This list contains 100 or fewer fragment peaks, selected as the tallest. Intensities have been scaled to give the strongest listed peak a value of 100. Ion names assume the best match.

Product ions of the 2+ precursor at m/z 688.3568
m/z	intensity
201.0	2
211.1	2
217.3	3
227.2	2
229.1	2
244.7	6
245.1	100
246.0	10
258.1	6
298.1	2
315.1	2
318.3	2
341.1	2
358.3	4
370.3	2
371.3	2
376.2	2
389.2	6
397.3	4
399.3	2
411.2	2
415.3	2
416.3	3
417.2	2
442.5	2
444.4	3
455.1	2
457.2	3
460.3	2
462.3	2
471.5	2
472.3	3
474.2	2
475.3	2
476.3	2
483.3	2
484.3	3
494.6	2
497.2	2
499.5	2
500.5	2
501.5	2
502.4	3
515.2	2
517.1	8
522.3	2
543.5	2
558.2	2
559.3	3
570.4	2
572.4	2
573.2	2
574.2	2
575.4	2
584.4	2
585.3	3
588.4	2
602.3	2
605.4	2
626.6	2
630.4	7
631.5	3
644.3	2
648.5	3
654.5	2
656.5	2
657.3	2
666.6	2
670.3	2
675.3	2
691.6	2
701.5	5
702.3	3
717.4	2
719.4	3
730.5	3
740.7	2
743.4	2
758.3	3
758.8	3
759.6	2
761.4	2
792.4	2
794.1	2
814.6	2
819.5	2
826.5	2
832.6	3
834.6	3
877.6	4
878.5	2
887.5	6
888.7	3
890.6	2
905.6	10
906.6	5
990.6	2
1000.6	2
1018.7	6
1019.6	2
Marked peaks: 245.1 y2, 905.6 b9, 630.4 b6, 887.5 b9-H2O, 1018.7 b10, 389.2 b3, 258.1 b2, 701.5 b7, 906.6 b9 isotope, 358.3 y3, 888.7 b9-H2O isotope, 758.3 b8, 631.5 b6 isotope, 484.3 b4-H2O, 559.3 b5, 702.3 b7 isotope, 502.4 b4, 1019.6 b10 isotope, 474.2 a4, 1000.6 b10-H2O
Suggested sequence: WAMLGAAGFIIPE
Estimated confidence: 99%
Modified residues: none
Mass error: -1.1 ppm
Neutral mass: 1374.699 Da
Cleavage: one end was not made by the enzyme

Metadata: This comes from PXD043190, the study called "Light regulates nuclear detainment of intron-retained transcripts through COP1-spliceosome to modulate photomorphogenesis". Sampled organism(s): Arabidopsis thaliana. The sample: genotype: DCS4 overexpression (Flag tag); treatment: immunoprecipitation bait DCS4 (Flag tag). Peptides were produced with trypsin as the protease. The peptide ions were fragmented by HCD; the mass spectrometer was Orbitrap Fusion. Fragment tolerance: 0.5 m/z.